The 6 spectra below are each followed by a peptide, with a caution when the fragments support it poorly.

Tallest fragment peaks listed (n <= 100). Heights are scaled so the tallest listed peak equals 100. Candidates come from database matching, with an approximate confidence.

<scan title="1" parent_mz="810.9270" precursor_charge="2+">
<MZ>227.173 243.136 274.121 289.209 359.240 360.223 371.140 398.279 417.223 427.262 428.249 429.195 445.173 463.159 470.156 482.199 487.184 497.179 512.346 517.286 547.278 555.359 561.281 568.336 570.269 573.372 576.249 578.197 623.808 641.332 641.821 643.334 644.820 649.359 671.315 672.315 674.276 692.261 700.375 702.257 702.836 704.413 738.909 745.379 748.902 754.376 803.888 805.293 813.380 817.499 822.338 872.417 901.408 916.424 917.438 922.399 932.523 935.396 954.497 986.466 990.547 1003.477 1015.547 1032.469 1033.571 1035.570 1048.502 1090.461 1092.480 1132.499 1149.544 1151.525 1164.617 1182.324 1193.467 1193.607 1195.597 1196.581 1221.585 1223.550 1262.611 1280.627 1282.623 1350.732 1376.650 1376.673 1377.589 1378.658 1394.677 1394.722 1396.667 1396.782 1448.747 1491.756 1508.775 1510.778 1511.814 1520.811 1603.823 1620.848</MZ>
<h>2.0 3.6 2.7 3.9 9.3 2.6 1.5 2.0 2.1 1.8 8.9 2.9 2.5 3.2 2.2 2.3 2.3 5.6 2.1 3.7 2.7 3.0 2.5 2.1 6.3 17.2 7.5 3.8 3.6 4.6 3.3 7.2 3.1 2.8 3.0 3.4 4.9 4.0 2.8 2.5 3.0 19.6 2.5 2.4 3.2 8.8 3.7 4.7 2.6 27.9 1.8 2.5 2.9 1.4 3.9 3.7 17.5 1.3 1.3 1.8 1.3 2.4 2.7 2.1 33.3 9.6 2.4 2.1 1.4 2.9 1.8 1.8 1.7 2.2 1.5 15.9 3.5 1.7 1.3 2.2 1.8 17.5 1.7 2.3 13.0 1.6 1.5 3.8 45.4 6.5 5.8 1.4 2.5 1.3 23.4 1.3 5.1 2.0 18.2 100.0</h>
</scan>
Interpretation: ILNSC(cam)TDLMK(hib)AIR
Reliability: fairly confident, 90%
Also possible: none close
Bond coverage: 10 of 12 | Source protein: Huntingtin-interacting protein 1-related protein (Hip1r, Q9JKY5) | Protein positions: 823-835 | Organism: Mus musculus
Annotated peaks:
p 1620.848
y11 1394.677
y8 1033.571
y6 817.499
y5 704.413
y7 932.523
y10 1280.627
y4 573.372
y9 1193.607
y3 359.240
b4 428.249
y12 2+ 754.376
b5-H2O 570.269
b8 917.438
y8 2+ 517.286
int NSC(cam)T 463.159
b6-H2O 671.315
y4-H2O 555.359
y12-H2O 2+ 745.379
b2 227.173
b10 1262.611
y11-H2O 1376.673

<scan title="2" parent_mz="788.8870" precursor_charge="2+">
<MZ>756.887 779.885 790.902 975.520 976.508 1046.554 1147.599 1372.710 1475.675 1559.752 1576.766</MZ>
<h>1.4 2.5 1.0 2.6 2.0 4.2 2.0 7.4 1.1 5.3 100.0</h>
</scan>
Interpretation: M(ox)GPGATAGGAEK(hib)SNVK
Reliability: doubtful, 30%
Also possible: anything else (leaning, 70%)
Annotated peaks:
p 1576.766
y14 1372.710
y10 1046.554
y9 975.520
p-H2O 2+ 779.885
y11 1147.599
p-CH4SO 2+ 756.887

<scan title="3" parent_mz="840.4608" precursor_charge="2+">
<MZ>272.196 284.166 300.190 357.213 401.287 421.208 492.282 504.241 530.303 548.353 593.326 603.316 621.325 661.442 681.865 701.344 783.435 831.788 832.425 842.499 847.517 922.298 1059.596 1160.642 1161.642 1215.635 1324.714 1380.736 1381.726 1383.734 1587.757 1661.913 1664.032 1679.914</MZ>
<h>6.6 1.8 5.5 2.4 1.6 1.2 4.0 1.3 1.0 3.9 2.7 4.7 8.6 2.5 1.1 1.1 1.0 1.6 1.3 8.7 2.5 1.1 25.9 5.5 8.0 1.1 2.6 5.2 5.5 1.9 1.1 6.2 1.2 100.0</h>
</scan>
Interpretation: K(lac)VGYTPDWIFLLR
Reliability: leaning, 75%
Also possible: anything else (doubtful, 25%)
Annotated peaks:
p 1679.914
y8 1059.596
b5 621.325
a2 272.196
y9 1160.642
b2 300.190
y11 1380.736
b5-H2O 603.316
y4 548.353
a5 593.326
y6 847.517
y5 661.442
b3 357.213
y3 401.287
int VGYT 421.208
b6-NH3 701.344
y11-H2O 2+ 681.865
y8 2+ 530.303

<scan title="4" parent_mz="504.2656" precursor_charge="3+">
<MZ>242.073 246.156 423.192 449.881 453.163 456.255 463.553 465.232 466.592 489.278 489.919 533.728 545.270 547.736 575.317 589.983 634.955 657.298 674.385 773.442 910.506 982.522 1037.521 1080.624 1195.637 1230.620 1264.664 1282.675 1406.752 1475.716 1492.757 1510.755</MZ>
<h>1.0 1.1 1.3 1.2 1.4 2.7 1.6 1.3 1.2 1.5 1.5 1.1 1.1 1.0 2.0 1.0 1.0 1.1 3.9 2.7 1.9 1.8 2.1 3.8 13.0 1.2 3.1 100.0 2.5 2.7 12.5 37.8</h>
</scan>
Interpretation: DLSDGIHVVK(hib)DAR
Reliability: fairly confident, 85%
Also possible: anything else (doubtful, 15%)
Bond coverage: 8 of 12 | Source protein: Cytoskeleton-associated protein 4 (Ckap4, Q8BMK4) | Protein positions: 193-205 | Organism: Mus musculus
Annotated peaks:
y11 1282.675
y10 1195.637
y5 674.385
y9 1080.624
y11-H2O 1264.664
y6 773.442
y4 575.317
y7 910.506
y2 246.156

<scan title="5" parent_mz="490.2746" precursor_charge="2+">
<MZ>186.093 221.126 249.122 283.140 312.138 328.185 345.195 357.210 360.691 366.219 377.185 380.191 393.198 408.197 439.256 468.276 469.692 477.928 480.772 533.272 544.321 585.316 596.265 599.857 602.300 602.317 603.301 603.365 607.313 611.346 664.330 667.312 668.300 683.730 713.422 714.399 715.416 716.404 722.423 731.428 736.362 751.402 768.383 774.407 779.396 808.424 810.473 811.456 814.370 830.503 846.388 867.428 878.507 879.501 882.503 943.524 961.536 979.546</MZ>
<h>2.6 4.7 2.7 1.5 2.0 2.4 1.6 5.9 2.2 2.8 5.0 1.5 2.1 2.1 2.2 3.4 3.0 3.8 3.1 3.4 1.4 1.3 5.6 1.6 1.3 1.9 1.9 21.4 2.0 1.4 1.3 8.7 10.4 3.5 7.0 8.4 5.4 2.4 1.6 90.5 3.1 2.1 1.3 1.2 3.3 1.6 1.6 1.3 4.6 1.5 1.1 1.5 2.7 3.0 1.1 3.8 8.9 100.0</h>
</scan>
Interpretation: TFQLKEK(hib)
Reliability: tentative, 45%
Also possible: TFQLK(hib)EK (doubtful, 35%); anything else (doubtful, 20%)
Annotated peaks, taking the likeliest candidate:
p 979.546
y5 731.428
y4 603.365
y5-NH3 714.399
y5-H2O 713.422
y5-H2O 2+ 357.210
b3 377.185
a2 221.126
y5 2+ 366.219
y6 878.507
b2 249.122

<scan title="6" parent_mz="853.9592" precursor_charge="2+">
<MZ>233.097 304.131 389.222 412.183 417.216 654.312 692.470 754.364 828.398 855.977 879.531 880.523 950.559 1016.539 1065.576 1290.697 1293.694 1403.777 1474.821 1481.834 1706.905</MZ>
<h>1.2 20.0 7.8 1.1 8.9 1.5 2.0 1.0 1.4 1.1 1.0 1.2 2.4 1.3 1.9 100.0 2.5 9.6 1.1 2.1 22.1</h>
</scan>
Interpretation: TMAIPQDALEK(hib)YLK
Reliability: doubtful, 35%
Also possible: anything else (leaning, 65%)
Annotated peaks:
y10 1290.697
p 1706.905
b3 304.131
y11 1403.777
b4 417.216
a4 389.222
y7 950.559
y8 1065.576
int PQDALE 654.312
b8 828.398
b2 233.097
int PQDA 412.183
y12 1474.821
y6 879.531

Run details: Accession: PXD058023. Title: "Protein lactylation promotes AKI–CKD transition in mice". Taxon: Mus musculus. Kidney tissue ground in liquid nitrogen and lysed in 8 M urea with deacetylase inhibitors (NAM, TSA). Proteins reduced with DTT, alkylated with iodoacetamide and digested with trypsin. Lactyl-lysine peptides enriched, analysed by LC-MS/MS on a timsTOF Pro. Protease used: trypsin. The mass spectrometer was timsTOF Pro. Fragment peaks have been charge-reduced to 1+ wherever their charge could be determined.